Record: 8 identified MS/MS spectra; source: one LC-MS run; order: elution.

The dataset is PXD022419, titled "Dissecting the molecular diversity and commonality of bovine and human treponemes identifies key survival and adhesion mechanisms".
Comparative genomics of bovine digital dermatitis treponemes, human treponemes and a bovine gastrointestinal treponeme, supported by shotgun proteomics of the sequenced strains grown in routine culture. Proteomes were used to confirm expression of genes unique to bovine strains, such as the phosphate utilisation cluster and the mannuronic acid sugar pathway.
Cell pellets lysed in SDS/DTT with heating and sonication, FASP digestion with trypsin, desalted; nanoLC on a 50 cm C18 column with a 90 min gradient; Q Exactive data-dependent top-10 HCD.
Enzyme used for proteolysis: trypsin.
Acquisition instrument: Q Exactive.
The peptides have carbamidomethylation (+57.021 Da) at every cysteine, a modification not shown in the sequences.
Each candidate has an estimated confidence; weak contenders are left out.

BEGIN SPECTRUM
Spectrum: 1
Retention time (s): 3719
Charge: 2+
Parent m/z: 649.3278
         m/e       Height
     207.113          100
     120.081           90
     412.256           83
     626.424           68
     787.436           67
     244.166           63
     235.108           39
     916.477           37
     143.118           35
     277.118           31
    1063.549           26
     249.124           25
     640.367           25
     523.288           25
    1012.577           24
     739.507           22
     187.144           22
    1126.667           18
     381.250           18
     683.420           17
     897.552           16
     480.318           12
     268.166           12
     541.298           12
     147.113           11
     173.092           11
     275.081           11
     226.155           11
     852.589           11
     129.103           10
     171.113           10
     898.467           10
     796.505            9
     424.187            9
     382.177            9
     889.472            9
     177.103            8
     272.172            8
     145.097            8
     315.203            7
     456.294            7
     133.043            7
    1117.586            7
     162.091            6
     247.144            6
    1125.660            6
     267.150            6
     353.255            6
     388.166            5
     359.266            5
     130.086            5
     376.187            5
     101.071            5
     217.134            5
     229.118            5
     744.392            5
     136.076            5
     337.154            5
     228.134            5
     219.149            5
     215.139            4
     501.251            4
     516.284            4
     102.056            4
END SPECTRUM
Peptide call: SFFEFVEPAPK 99%
Peak identities: 102.056 [imm(E)]; 120.081 [imm(F)]; 129.103 [y1-H2O]; 130.086 [y1-NH3]; 147.113 [y1]; 207.113 [a2]; 219.149 [int(FV-CO)]; 226.155 [y2-H2O]; 229.118 [int(VE)]; 235.108 [b2]; 244.166 [y2]; 247.144 [int(FV)]; 249.124 [int(FE-CO)]; 277.118 [int(FE)]; 315.203 [y3]; 376.187 [int(EFV)]; 382.177 [b3]; 412.256 [y4]; 424.187 [int(FFE)]; 523.288 [y5-H2O]; 541.298 [y5]; 640.367 [y6]; 787.436 [y7]; 898.467 [y8-H2O]; 916.477 [y8]; 1063.549 [y9]
Probably co-isolated: AVGGCLLPGILVK, 2+, precursor 648.89. Ions: 171.113 [b2]; 228.134 [b3]; 359.266 [y3]; 626.424 [y6]; 739.507 [y7]; 852.589 [y8]; 1126.667 [y11]

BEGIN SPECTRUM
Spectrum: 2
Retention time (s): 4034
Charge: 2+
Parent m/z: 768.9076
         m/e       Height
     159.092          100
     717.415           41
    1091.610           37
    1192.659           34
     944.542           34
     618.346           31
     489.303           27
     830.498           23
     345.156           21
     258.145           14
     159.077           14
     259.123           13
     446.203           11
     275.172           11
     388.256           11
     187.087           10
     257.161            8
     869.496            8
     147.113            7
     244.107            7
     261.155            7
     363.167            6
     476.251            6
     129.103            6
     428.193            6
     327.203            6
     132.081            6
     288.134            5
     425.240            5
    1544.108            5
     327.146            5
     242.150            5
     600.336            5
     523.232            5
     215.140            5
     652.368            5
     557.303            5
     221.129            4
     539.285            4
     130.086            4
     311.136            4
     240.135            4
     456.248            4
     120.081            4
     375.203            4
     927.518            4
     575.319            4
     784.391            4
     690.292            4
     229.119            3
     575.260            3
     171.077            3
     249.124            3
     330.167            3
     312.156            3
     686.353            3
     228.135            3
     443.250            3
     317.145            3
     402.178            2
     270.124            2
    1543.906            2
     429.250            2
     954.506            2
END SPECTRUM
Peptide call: TGWTFNLVETIQK 99%
Peak identities: 120.081 [imm(F)]; 129.103 [y1-H2O]; 130.086 [y1-NH3]; 147.113 [y1]; 159.077 [b2]; 159.092 [imm(W)]; 215.140 [int(TI)]; 221.129 [int(TF-CO)]; 228.135 [int(NL)]; 229.119 [int(VE)]; 242.150 [int(IQ)]; 244.107 [int(GW)]; 249.124 [int(TF)]; 257.161 [y2-H2O]; 258.145 [y2-NH3]; 270.124 [int(WT-H2O)]; 275.172 [y2]; 288.134 [int(WT)]; 312.156 [int(VET-H2O)]; 327.146 [b3-H2O]; 327.203 [int(NLV)]; 330.167 [int(VET)]; 345.156 [b3]; 363.167 [int(TFN)]; 375.203 [int(FNL)]; 388.256 [y3]; 428.193 [b4-H2O]; 443.250 [int(LVET)]; 446.203 [b4]; 456.248 [int(NLVE)]; 476.251 [int(TFNL)]; 489.303 [y4]; 575.260 [b5-H2O]; 600.336 [y5-H2O]; 618.346 [y5]; 690.292 [b6-NH3]; 717.415 [y6]; 830.498 [y7]; 927.518 [y8-NH3]; 944.542 [y8]; 1091.610 [y9]; 1192.659 [y10]

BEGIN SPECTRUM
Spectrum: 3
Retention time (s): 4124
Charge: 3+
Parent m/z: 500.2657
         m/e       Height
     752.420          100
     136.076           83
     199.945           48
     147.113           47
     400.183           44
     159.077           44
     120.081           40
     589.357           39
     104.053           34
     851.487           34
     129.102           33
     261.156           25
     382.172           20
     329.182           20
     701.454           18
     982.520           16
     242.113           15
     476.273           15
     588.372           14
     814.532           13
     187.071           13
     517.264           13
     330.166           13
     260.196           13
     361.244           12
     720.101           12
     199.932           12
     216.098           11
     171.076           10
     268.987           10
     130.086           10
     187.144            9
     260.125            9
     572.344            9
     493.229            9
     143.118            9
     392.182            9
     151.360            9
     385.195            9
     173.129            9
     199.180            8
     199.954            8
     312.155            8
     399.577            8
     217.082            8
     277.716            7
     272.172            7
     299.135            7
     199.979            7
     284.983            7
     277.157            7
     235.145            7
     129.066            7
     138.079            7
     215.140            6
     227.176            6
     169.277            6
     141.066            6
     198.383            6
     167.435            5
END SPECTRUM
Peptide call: SATSAVMVYLDTLK 99%
Peak identities: 104.053 [imm(M)]; 129.102 [y1-H2O]; 130.086 [y1-NH3]; 136.076 [imm(Y)]; 141.066 [b2-H2O]; 147.113 [y1]; 159.077 [b2]; 187.144 [int(TL-CO)]; 215.140 [int(TL)]; 217.082 [int(DT)]; 242.113 [b3-H2O]; 260.125 [b3]; 260.196 [y2]; 277.157 [int(YL)]; 312.155 [int(LDT-H2O)]; 330.166 [int(LDT)]; 361.244 [y3]; 392.182 [int(YLD)]; 400.183 [b5-H2O]; 476.273 [y4]; 493.229 [int(YLDT)]; 517.264 [b6]; 589.357 [y5]; 752.420 [y6]; 851.487 [y7]; 982.520 [y8]

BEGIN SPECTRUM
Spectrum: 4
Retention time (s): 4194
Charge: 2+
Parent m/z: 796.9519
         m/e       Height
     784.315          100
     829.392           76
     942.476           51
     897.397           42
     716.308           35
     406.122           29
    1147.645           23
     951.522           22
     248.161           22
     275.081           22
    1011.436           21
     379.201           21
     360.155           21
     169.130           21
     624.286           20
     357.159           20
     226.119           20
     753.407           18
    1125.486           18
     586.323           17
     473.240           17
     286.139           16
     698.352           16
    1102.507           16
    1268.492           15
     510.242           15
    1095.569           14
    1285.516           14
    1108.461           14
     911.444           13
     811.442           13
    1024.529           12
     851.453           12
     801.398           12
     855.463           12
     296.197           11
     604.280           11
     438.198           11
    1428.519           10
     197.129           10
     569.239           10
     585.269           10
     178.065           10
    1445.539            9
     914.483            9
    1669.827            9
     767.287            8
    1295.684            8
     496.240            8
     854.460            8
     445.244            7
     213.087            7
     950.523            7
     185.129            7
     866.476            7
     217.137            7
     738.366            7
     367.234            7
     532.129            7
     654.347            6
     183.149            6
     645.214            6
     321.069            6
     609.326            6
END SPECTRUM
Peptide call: ALLSLALISYETGNK 90%
Peak identities: 185.129 [b2]; 367.234 [b4-H2O]; 911.444 [y8]; 1024.529 [y9]; 1095.569 [y10]; 1295.684 [y12]
Probably co-isolated: GDLVPLKADEVTPVVIEIYDAK, 3+, precursor 795.44. Ions: 286.139 [b3]; 496.240 [y4]; 609.326 [y5]; 738.366 [y6]; 851.453 [y7]; 950.523 [y8]

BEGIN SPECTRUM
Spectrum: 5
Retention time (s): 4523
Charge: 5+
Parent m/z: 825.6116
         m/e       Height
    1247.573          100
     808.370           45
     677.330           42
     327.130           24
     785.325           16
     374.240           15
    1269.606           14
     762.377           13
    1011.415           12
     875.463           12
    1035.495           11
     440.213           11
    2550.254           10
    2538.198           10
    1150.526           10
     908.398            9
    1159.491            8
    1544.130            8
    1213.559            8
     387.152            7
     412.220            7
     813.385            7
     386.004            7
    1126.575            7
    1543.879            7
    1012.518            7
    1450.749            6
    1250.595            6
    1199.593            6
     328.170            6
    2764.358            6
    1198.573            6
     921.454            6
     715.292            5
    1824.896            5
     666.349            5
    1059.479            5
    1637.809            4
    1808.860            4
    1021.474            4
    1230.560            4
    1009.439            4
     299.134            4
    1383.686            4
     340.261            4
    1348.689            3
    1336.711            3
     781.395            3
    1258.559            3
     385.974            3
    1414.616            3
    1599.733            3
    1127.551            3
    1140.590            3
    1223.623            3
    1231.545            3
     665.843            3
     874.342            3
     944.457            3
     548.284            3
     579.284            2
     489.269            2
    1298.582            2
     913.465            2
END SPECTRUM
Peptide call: IILPVDHVCAETFAADAKPVMVDGVDIPDNLMGMDVGAK 90%
Peak identities: 327.130 [int(PDN)]; 328.170 [int(PVM)]; 340.261 [b3]; 374.240 [y4]; 387.152 [int(DGVD)]; 412.220 [int(DAKP)]; 440.213 [int(IPDN)]; 489.269 [y5]; 548.284 [int(PVDHV)]; 665.843 [b12-H2O++]; 677.330 [y7]; 808.370 [y8]; 921.454 [y9]; 1035.495 [y10]; 1150.526 [y11]; 1230.560 [y12-NH3]; 1247.573 [y12]; 1348.689 [b12]; 2550.254 [b24]; 2764.358 [b26]

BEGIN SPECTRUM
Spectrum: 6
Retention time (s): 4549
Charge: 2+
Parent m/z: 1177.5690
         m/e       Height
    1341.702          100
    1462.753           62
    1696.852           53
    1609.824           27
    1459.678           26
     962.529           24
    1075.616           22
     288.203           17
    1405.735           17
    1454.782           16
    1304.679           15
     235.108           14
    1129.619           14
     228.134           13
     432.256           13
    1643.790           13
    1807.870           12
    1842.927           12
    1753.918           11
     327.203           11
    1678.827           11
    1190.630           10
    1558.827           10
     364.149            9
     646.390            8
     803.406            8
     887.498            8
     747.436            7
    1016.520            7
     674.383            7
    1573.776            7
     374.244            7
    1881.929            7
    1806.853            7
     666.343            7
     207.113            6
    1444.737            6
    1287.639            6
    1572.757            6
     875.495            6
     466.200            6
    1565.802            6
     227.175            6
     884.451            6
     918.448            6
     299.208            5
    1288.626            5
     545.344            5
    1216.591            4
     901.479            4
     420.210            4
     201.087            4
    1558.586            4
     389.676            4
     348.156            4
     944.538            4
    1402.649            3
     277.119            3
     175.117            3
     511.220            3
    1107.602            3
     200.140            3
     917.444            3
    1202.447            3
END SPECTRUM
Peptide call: YAEFFSFGTNDLSQTTLGLSR 99%
Peak identities: 175.117 [y1]; 201.087 [int(AE)]; 207.113 [a2]; 235.108 [b2]; 277.119 [int(EF)]; 348.156 [int(AEF)]; 364.149 [b3]; 432.256 [y4]; 511.220 [b4]; 545.344 [y5]; 646.390 [y6]; 747.436 [y7]; 875.495 [y8]; 962.529 [y9]; 1075.616 [y10]; 1190.630 [y11]; 1287.639 [y12-NH3]; 1304.679 [y12]; 1405.735 [y13]; 1444.737 [y14-H2O]; 1462.753 [y14]; 1609.824 [y15]; 1678.827 [y16-H2O]; 1696.852 [y16]

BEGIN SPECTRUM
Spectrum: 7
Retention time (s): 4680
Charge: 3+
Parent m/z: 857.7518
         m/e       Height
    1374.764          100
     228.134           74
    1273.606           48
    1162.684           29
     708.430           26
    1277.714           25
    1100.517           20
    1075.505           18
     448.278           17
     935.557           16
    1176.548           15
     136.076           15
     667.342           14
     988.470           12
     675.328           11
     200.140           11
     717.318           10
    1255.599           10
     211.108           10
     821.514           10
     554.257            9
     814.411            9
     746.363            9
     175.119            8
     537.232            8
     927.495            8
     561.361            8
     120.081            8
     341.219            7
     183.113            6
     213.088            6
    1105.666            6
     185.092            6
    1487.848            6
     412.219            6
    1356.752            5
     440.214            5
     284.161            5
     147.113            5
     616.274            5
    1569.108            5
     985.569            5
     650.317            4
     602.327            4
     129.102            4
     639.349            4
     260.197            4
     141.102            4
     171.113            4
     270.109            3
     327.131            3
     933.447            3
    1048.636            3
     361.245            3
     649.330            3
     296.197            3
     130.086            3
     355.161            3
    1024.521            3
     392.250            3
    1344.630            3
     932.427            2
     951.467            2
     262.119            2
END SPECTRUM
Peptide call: TTVFNMLSGIYAPTSGTITYYDR 90%
Peak identities: 120.081 [imm(F)]; 136.076 [imm(Y)]; 175.119 [y1]; 185.092 [b2-H2O]; 284.161 [b3-H2O]; 616.274 [y4]; 717.318 [y5]; 933.447 [b9-H2O]; 951.467 [b9]; 988.470 [y8]; 1075.505 [y9]; 1176.548 [y10]; 1255.599 [y11-H2O]; 1273.606 [y11]; 1344.630 [y12]
Probably co-isolated: INLPDGGLNIFISTLK, 2+, precursor 857.99. Ions: 147.113 [y1]; 228.134 [b2]; 260.197 [y2]; 341.219 [b3]; 361.245 [y3]; 448.278 [y4]; 561.361 [y5]; 667.342 [b7]; 708.430 [y6]; 821.514 [y7]; 935.557 [y8]; 1048.636 [y9]; 1105.666 [y10]; 1162.684 [y11]; 1277.714 [y12]; 1374.764 [y13]; 1487.848 [y14]

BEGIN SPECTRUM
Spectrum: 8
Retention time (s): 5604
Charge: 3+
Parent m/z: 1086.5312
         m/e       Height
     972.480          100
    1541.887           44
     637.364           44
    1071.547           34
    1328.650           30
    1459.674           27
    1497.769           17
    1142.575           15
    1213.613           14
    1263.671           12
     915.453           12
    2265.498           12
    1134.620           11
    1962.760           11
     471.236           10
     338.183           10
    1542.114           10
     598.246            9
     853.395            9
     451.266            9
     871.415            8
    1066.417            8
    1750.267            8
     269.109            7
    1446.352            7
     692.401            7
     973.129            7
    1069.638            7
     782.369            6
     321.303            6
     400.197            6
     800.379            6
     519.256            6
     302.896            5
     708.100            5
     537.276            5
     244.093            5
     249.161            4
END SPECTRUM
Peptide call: EGTEQAIAAPSLLMGESLMDAAVGYDSVLYR 90%
Peak identities: 338.183 [y2]; 451.266 [y3]; 598.246 [b6-H2O]; 637.364 [y5]; 782.369 [b8-H2O]; 800.379 [b8]; 853.395 [b9-H2O]; 871.415 [b9]; 915.453 [y7]; 972.480 [y8]; 1071.547 [y9]; 1142.575 [y10]; 1213.613 [y11]; 1263.671 [b13-H2O]; 1328.650 [y12]; 1459.674 [y13]